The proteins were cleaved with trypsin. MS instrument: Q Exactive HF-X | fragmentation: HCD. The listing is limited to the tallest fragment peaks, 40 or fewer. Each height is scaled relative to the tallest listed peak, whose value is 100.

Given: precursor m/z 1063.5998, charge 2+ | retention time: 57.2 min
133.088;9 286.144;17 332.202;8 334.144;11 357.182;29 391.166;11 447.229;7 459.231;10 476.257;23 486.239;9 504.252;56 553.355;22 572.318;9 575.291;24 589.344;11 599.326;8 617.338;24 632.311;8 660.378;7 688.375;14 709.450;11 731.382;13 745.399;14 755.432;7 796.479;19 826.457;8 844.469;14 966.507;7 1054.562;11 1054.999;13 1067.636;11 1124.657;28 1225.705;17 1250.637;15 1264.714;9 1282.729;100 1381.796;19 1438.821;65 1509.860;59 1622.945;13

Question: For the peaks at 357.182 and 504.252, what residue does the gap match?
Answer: Subtraction gives 147.070, which matches the residue mass of phenylalanine (F) (147.068).

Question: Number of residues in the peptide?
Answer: 23 residues in total.

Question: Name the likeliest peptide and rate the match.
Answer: GLDAFIAGVGTGGTISGVGHVLK
Confidence: 0.99

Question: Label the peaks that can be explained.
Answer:
y14	1282.729
y16	1438.821
y17	1509.860
b5	504.252
b4	357.182
y12	1124.657
b6	617.338
a5	476.257
y5	553.355
y8	796.479
y15	1381.796
y13	1225.705
b3	286.144
b8	745.399
b7	688.375
b9	844.469
y18	1622.945
y7	709.450
a6	589.344
int(DAF)	334.144
y11	1067.636
y14-H2O	1264.714
b5-H2O	486.239
int(AFI)	332.202
b9-H2O	826.457
b6-H2O	599.326
y17²⁺	755.432
int(LDAF)	447.229
a7	660.378

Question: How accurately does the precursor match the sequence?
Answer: The deviation from the calculated m/z of 1063.5839 is +15.0 ppm.